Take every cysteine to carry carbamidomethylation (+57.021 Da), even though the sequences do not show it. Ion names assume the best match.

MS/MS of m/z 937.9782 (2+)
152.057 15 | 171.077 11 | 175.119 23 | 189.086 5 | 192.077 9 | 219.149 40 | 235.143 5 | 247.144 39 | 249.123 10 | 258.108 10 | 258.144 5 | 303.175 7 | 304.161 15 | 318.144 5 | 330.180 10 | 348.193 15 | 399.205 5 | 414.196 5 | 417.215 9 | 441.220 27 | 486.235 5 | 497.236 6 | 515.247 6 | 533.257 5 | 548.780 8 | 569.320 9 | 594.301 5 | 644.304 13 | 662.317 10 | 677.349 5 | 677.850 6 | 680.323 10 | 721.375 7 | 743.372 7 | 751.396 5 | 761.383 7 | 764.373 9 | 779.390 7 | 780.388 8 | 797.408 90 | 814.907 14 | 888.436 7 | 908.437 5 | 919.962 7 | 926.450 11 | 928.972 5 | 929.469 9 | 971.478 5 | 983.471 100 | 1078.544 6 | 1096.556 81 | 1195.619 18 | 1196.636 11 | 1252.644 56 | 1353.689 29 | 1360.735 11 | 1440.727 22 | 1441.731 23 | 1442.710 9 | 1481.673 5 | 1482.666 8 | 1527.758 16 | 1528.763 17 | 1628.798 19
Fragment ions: internal TS-H2O = 171.08 | y1 = 175.12 | internal TS = 189.09 | a2 = 219.15 | b2 = 247.14 | internal FT = 249.12 | internal TGV = 258.14 | y2 = 304.16 | b3-H2O = 330.18 | b3 = 348.19 | b4-H2O = 417.22 | y3 = 441.22 | internal EPMK = 486.24 | y9++ = 548.78 | y4 = 569.32 | b7-H2O = 662.32 | y12++ = 677.35 | y12++ isotope = 677.85 | b7 = 680.32 | a8 = 751.40 | b8-H2O = 761.38 | y14++ = 764.37 | b8 = 779.39 | y6-NH3 = 780.39 | y6 = 797.41 | y15++ = 814.91 | y16++ = 888.44 | y7-H2O = 908.44 | y7 = 926.45 | precursor-H2O++ = 928.97 | precursor-NH3++ = 929.47 | y8 = 983.47 | b11 = 1078.54 | y9 = 1096.56 | y10 = 1195.62 | y11 = 1252.64 | y12 = 1353.69 | y13 = 1440.73 | y13 isotope = 1441.73 | y14 = 1527.76 | y14 isotope = 1528.76 | y15 = 1628.80
Candidates, best first:
* VFTSSTGVIGEPMKHER | confident
Calculated mass: 1873.9356 Da; Backbone bonds with an ion: 15 of 16; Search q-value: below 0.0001; Source protein: Arginine biosynthesis bifunctional protein ArgJ (argJ, Q5LWL6); Location: 120-136; Taxon: Ruegeria pomeroyi; Residues the ladder does not order: P12-M13

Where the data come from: Organisms in this study: Alteromonas macleodii and Ruegeria pomeroyi DSS-3. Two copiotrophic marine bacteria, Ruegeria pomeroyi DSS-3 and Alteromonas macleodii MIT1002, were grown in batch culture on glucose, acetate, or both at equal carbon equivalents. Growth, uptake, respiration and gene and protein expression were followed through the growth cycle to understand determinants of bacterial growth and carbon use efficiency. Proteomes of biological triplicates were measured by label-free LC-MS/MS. Sample conditions: strain: DSS-3; material: cells; medium: glucose + acetate. Digestion: trypsin. Which instrument? Orbitrap Fusion.